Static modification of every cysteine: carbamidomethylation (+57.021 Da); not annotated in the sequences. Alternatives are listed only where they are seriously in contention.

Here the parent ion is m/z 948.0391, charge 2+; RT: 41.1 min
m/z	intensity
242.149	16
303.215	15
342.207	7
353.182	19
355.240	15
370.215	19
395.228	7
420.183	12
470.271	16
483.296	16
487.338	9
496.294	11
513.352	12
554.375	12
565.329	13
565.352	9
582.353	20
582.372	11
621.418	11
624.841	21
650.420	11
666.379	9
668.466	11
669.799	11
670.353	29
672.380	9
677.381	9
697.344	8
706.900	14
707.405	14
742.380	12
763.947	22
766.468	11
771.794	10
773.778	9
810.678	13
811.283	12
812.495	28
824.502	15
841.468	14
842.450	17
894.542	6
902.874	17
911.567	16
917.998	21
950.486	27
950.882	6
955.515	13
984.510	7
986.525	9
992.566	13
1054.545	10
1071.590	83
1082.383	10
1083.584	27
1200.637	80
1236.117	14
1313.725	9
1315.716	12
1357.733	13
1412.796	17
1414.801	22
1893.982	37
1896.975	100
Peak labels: [(303.22, "y2"), (487.34, "y4"), (812.50, "y7"), (911.57, "y8"), (1071.59, "y9"), (1200.64, "y10"), (1313.73, "y11"), (1412.80, "y12"), (706.90, "y12++"), (370.22, "b4"), (483.30, "b5"), (582.35, "b6"), (824.50, "b8"), (984.51, "b9"), (1083.58, "b10"), (894.54, "y8-NH3"), (353.18, "b4-NH3"), (565.33, "b6-NH3"), (707.41, "y12++ isotope")]
Likeliest peptide: GAQLLVLECVPVELAKR
Posterior probability: 98%
Could also be: n/a
Modifications: only the fixed ones | Chemical formula: C84H147N23O24S | Theoretical neutral mass: 1894.0710 Da | Precursor mass error: -3.9 ppm | Share of listed intensity explained: 38% | Backbone bonds with an ion: 9 of 16 | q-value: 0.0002 | Protein's organism: Escherichia coli | Precursor neutral mass: 1894.064 Da | Peptide ends: one end was not made by the enzyme

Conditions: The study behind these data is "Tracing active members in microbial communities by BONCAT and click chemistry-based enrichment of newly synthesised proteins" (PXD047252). Organisms in this study: Saccharomyces cerevisiae and Escherichia coli str. K-12 substr. W3110. Sample conditions: extract: newly synthesised protein eluate (amino acid-blocked streptavidin beads). The digesting enzyme was trypsin. The measurements were made on Bruker Daltonics timsTOF series.